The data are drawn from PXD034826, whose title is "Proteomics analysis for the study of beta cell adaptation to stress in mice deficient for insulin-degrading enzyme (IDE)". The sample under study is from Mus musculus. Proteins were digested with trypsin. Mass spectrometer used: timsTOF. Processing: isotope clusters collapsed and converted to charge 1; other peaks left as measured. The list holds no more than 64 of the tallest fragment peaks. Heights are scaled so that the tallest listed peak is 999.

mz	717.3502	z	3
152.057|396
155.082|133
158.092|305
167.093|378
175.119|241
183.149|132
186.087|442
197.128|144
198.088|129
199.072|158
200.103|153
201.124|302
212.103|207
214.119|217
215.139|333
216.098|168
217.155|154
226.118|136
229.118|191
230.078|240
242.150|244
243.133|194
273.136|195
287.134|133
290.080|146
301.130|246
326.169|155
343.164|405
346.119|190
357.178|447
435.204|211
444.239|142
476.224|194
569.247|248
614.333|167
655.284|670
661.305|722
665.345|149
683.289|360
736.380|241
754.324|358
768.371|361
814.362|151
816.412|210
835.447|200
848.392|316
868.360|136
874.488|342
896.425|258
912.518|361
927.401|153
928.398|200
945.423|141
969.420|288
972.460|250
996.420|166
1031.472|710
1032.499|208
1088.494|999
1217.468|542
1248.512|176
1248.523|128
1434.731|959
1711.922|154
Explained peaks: 435.20 = y(3) +C[Carbamidomethyl]QK, 655.28 = y(5) +GY, 768.37 = y(6) +I, 972.46 = y(8) +GF, 287.13 = b(3) +SAQ, 665.35 = b(6) +LQH, 736.38 = b(7) +A, 835.45 = b(8) +V
Assignment: SAQLQHAVQSQGFIGYC[Carbamidomethyl]QK
Assignment confidence: more likely than not
Lower-ranked matches: SQALQHAVQSQGFIGYC[Carbamidomethyl]QK - less likely
These differ by one swap of neighbours.
Measured neutral mass: 2149.029 Da